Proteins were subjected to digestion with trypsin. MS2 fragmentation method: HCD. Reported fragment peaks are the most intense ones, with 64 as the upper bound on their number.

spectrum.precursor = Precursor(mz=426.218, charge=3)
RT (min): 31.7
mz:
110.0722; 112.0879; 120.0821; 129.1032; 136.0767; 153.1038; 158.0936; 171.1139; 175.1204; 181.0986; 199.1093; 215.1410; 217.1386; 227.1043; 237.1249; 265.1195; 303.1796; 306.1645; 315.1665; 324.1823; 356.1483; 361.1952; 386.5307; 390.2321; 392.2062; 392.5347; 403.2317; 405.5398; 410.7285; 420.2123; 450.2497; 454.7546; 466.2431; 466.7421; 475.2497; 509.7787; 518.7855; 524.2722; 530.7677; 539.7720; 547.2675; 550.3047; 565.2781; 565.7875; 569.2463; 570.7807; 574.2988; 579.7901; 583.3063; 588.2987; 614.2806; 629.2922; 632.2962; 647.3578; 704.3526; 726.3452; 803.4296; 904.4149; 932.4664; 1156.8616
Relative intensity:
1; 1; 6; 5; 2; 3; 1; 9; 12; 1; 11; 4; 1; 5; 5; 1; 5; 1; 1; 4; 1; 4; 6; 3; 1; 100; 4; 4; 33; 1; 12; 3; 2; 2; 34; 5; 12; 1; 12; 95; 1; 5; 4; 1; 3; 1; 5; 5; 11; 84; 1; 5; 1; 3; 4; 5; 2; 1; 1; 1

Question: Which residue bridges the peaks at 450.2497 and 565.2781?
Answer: Difference 115.0284, in line with aspartate (D) (residue mass 115.0269).

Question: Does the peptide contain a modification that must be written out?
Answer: Yes. To be listed: deamidation on Q3.

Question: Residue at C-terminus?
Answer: Arginine, i.e. R.

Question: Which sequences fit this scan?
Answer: TPQ(+0.98)EVRDFQR
Confidence in the match: 99%
Other candidates: n/a

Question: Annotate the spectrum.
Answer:
ion	m/z
Imm-R-NH3	112.0879
Imm-F	120.0821
y1-NH3	158.0936
a2	171.1139
y1	175.1204
b2-H2O	181.0986
b2	199.1093
int. PQ(+0.98)	227.1043
y2	303.1796
int. PQ(+0.98)E	356.1483
y5++	361.1952
y9+++	392.5347
y6++	410.7285
parent-H2O+++	420.2123
y3	450.2497
y7-H2O++	466.2431
y7-H2O++ isotope	466.7421
y7++	475.2497
y8-H2O++	530.7677
y8++	539.7720
y4-H2O	547.2675
y4	565.2781
y9-NH3++	579.7901
y9++	588.2987
y5-NH3	704.3526
int. PQ(+0.98)EVRD	726.3452
y6-NH3	803.4296
y7-NH3	932.4664